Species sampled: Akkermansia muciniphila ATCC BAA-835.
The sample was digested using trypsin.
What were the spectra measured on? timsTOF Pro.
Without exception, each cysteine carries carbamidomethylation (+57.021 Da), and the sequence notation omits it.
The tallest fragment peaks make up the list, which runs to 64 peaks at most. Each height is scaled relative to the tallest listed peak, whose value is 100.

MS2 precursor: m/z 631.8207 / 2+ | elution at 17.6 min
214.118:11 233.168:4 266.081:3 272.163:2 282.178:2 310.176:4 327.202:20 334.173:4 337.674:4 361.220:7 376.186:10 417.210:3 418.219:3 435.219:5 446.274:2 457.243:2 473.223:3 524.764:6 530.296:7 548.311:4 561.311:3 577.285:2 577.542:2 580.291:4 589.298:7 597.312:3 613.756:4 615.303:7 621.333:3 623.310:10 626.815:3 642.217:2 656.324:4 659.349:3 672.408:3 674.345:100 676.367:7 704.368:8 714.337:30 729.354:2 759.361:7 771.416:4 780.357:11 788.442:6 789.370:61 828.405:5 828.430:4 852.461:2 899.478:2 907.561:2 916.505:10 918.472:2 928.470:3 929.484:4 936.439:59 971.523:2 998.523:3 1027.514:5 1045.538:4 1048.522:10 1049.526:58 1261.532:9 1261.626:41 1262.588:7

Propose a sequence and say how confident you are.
{"NVLFDPTDSVR": 0.99}

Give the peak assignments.
y3+ 361.220 | y5+ 577.285 | y6+ 674.345 | y6++ 337.674 | y7+ 789.370 | y8+ 936.439 | y9+ 1049.526 | b2+ 214.118 | b3+ 327.202 | b5+ 589.298 | y6-H2O+ 656.324 | b3-NH3+ 310.176 | b4-NH3+ 457.243 | precursor-NH3++ 623.310 | LFD internal 376.186

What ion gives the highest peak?
It is y6+ at m/z 674.345: the last 6 residues (PTDSVR), charge 1+.

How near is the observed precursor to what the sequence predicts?
Taking 631.8224 as the calculated m/z, the error equals -2.7 ppm.

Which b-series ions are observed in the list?
b2, b3 and b5.

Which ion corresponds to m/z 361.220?
The ion observed at m/z 361.220 is y3+. It represents the last 3 residues (SVR), charge 1+.